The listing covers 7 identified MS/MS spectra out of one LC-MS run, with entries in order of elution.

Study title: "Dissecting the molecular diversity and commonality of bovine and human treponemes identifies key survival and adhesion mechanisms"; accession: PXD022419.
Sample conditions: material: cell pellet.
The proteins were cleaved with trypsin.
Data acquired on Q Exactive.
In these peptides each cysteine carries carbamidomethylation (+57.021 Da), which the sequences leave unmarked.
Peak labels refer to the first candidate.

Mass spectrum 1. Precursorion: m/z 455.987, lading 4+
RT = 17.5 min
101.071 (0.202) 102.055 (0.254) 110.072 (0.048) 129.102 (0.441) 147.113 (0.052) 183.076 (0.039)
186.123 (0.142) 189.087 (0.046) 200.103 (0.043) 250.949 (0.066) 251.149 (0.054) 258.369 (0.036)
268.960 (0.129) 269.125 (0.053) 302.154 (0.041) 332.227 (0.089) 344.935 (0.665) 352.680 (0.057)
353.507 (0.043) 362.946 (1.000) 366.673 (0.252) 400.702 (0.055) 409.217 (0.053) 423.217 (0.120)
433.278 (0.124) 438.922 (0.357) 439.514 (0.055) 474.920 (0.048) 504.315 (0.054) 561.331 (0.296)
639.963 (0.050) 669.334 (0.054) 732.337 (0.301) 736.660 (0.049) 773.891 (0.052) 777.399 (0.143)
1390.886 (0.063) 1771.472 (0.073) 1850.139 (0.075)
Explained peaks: 147.11 is y1 +K, 332.23 is y3 +GK, 433.28 is y4 +T, 504.32 is y5 +A, 561.33 is y6 +G, 777.40 is y8 +SE, 251.15 is b2 +IH, 302.15 is b5++ +HTN, 732.34 is b6 +E, 366.67 is b6++, 423.22 is b7++ +I, 129.10 is y1-H2O, 101.07 is immonium Q, 102.06 is immonium E, 110.07 is immonium H
Putative peptide: IHHTNEIAQSEGATGKK
Match confidence: 99%
Also possible: none close
Theoretical neutral mass: 1819.9177 Da
Share of listed intensity explained: 43%
Neutral mass: 1819.919 Da
Residues whose order the peaks leave open: I1-H2, H3-N5, A8-Q9, S10-E11, G15-K16

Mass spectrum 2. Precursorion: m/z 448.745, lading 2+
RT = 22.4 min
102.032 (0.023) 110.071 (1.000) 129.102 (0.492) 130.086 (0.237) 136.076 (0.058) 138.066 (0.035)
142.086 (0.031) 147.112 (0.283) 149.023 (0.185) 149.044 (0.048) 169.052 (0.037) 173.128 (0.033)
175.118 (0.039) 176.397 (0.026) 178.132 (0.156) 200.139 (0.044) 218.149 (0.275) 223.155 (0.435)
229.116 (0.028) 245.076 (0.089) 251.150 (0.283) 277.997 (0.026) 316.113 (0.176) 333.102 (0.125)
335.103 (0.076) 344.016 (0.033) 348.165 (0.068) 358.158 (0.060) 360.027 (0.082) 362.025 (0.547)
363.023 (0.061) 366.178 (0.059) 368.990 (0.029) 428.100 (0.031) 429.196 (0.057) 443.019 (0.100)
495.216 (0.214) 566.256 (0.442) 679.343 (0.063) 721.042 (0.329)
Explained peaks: 147.11 is y1 +K, 218.15 is y2 +A, 251.15 is b2 +HI, 366.18 is b3 +D, 495.22 is b4 +E, 566.26 is b5 +A, 679.34 is b6 +I, 129.10 is y1-H2O, 130.09 is y1-NH3, 200.14 is y2-H2O, 348.17 is b3-H2O, 223.16 is a2, 229.12 is int(ID), 245.08 is int(DE), 316.11 is int(DEA), 358.16 is int(IDE), 429.20 is int(IDEA), 110.07 is immonium H
Putative peptide: HIDEAIAK
Match confidence: 95%
Also possible: HLDELAAK, 5%
The evidence is split between these peptides.
Theoretical neutral mass: 895.4763 Da
Share of listed intensity explained: 67%
Neutral mass: 895.475 Da
Residues whose order the peaks leave open: H1-I2

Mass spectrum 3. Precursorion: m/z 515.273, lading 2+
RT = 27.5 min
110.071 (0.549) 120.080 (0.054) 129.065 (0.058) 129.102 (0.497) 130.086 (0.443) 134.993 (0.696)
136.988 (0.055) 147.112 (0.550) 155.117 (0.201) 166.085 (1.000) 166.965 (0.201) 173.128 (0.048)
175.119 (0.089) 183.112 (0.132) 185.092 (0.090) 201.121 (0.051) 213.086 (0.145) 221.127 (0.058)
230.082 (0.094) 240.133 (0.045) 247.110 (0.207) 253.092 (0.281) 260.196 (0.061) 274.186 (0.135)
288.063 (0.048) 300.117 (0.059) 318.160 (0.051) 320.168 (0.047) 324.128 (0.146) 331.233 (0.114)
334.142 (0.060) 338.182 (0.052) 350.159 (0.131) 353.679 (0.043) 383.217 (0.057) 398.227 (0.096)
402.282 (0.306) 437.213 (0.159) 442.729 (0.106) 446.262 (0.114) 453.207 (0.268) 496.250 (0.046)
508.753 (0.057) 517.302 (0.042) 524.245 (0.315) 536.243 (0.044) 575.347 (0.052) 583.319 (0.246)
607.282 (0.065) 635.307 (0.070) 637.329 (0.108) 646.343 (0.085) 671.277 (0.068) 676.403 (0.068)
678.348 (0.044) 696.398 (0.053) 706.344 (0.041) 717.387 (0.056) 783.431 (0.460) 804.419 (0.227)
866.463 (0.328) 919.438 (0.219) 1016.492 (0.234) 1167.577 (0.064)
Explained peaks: 147.11 is y1 +K, 260.20 is y2 +I, 331.23 is y3 +A, 446.26 is y4 +D, 583.32 is y5 +H, 696.40 is y6 +L, 783.43 is y7 +S, 247.11 is b2 +VM(ox), 334.14 is b3 +S, 350.16 is b6++ +LHD, 129.10 is y1-H2O, 130.09 is y1-NH3, 383.22 is y7-H2O++, 183.11 is b2-CH4SO, 320.17 is int(SLH-H2O), 324.13 is int(HDA), 338.18 is int(SLH), 437.21 is int(LHDA), 453.21 is int(SLHD), 110.07 is immonium H
Putative peptide: VM(ox)SLHDAIK
Match confidence: 99%
Also possible: none close
Theoretical neutral mass: 1028.5325 Da
Share of listed intensity explained: 41%
Neutral mass: 1028.531 Da
Residues whose order the peaks leave open: V1-M2

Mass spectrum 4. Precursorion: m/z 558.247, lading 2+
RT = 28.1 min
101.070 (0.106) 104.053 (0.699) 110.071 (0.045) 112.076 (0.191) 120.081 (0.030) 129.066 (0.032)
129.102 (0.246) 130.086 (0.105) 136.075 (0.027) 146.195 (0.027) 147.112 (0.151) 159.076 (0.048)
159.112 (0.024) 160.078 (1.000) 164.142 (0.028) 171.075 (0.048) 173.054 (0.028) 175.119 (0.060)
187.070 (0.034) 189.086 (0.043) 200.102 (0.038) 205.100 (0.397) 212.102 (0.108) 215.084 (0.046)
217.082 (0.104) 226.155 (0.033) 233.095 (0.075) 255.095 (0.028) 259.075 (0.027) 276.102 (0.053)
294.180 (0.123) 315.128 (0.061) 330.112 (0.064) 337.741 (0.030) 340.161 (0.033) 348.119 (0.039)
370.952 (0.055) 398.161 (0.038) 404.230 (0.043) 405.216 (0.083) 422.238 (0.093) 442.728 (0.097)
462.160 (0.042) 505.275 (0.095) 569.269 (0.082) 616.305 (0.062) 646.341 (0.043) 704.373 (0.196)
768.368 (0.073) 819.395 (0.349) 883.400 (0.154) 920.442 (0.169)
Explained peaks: 147.11 is y1 +K, 294.18 is y2 +F, 422.24 is y3 +Q, 569.27 is y4 +M(ox), 768.37 is y6 +AQ, 883.40 is y7 +D, 233.10 is b2 +MT, 348.12 is b3 +D, 129.10 is y1-H2O, 130.09 is y1-NH3, 404.23 is y3-H2O, 405.22 is y3-NH3, 505.28 is y4-CH4SO, 704.37 is y6-CH4SO, 819.40 is y7-CH4SO, 920.44 is y8-CH4SO, 215.08 is b2-H2O, 330.11 is b3-H2O, 205.10 is a2, 315.13 is int(DAQ), 462.16 is int(DAQM(ox)), 101.07 is immonium Q, 104.05 is immonium M, 120.08 is immonium F
Putative peptide: MTDAQM(ox)QFK
Match confidence: 99%
Also possible: none close
Theoretical neutral mass: 1114.4787 Da
Share of listed intensity explained: 60%
Neutral mass: 1114.479 Da
Residues whose order the peaks leave open: M1-T2, A4-Q5

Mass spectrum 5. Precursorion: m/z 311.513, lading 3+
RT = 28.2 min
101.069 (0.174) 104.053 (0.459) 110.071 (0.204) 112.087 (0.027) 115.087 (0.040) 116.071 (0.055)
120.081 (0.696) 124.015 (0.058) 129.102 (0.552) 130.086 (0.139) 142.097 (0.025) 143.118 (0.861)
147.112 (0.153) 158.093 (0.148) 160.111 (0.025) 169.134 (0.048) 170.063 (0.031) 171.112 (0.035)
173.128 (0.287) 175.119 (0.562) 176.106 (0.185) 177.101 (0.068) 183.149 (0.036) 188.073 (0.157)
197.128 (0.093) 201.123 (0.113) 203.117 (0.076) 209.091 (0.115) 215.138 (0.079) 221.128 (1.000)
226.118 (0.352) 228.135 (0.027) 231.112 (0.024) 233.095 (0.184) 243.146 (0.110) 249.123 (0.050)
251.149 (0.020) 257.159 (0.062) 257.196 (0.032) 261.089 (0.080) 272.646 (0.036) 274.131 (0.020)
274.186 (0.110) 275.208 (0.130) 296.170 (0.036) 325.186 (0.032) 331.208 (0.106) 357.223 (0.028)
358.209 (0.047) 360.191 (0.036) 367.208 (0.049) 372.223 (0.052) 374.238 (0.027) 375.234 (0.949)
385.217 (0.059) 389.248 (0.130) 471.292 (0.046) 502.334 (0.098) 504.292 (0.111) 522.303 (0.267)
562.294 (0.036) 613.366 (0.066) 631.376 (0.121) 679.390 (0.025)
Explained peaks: 147.11 is y1 +K, 275.21 is y2 +K, 389.25 is y3 +N, 502.33 is y4 +I, 631.38 is y5 +E, 171.11 is b2 +GL, 129.10 is y1-H2O, 130.09 is y1-NH3, 257.20 is y2-H2O, 372.22 is y3-NH3, 613.37 is y5-H2O, 143.12 is a2, 104.05 is immonium M
Putative peptide: GLMEINKK
Match confidence: 99%
Also possible: none close
Theoretical neutral mass: 931.5161 Da
Share of listed intensity explained: 28%
Neutral mass: 931.517 Da
Residues whose order the peaks leave open: G1-L2

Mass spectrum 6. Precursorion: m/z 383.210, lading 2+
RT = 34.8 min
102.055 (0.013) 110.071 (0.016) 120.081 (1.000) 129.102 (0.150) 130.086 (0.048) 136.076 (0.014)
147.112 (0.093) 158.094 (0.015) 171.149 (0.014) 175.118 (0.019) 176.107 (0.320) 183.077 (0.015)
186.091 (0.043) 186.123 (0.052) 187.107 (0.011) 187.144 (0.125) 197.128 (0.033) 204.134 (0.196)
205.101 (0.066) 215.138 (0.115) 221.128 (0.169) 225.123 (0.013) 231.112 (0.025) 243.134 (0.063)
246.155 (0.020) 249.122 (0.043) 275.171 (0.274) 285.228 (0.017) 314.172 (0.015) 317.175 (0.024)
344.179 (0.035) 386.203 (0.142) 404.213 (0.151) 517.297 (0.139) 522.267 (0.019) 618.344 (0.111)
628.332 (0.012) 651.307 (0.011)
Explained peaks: 147.11 is y1 +K, 204.13 is y2 +G, 275.17 is y3 +A, 404.21 is y4 +E, 517.30 is y5 +I, 618.34 is y6 +T, 249.12 is b2 +FT, 129.10 is y1-H2O, 130.09 is y1-NH3, 186.12 is y2-H2O, 187.11 is y2-NH3, 386.20 is y4-H2O, 231.11 is b2-H2O, 221.13 is a2, 187.14 is int(TI-CO), 197.13 is int(TI-H2O), 215.14 is int(TI), 225.12 is int(IE-H2O), 243.13 is int(IE), 314.17 is int(IEA), 344.18 is int(TIE), 102.06 is immonium E, 120.08 is immonium F
Putative peptide: FTIEAGK
Match confidence: 98%
Also possible: none close
Theoretical neutral mass: 764.4069 Da
Share of listed intensity explained: 83%
Neutral mass: 764.405 Da
Residues whose order the peaks leave open: none

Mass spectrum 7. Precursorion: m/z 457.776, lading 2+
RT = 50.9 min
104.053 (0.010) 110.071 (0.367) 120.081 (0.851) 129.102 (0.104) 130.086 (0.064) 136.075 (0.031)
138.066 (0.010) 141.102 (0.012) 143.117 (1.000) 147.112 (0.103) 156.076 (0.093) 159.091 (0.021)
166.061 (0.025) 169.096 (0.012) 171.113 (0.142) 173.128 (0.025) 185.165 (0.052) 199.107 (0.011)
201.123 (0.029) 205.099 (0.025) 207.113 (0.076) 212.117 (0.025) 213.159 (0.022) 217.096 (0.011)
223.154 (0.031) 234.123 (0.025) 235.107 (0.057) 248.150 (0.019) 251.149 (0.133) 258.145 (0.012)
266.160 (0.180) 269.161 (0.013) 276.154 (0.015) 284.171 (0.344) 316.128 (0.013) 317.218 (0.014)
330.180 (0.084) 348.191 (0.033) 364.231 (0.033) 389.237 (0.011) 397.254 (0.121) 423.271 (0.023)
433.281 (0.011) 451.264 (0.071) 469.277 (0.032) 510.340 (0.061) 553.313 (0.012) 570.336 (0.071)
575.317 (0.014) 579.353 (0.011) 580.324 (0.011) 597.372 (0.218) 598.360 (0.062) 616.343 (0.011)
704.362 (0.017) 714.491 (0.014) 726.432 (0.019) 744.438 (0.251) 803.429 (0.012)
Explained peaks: 147.11 is y1 +K, 284.17 is y2 +H, 397.25 is y3 +L, 510.34 is y4 +I, 597.37 is y5 +S, 744.44 is y6 +F, 171.11 is b2 +GI, 129.10 is y1-H2O, 130.09 is y1-NH3, 266.16 is y2-H2O, 726.43 is y6-H2O, 143.12 is a2, 173.13 is int(SI-CO), 201.12 is int(SI), 207.11 is int(FS-CO), 217.10 is int(FS-H2O), 223.15 is int(LH-CO), 235.11 is int(FS), 251.15 is int(LH), 330.18 is int(IFS-H2O), 348.19 is int(IFS), 364.23 is int(ILH), 451.26 is int(SILH), 110.07 is immonium H, 120.08 is immonium F
Putative peptide: GIFSILHK
Match confidence: 99%
Also possible: none close
Theoretical neutral mass: 913.5385 Da
Share of listed intensity explained: 85%
Neutral mass: 913.537 Da
Residues whose order the peaks leave open: G1-I2
Probable co-eluting peptide: IVEWLEK [z=2] - 213.16 is b2, 276.15 is y2, 389.24 is y3, 575.32 is y4, 704.36 is y5, 803.43 is y6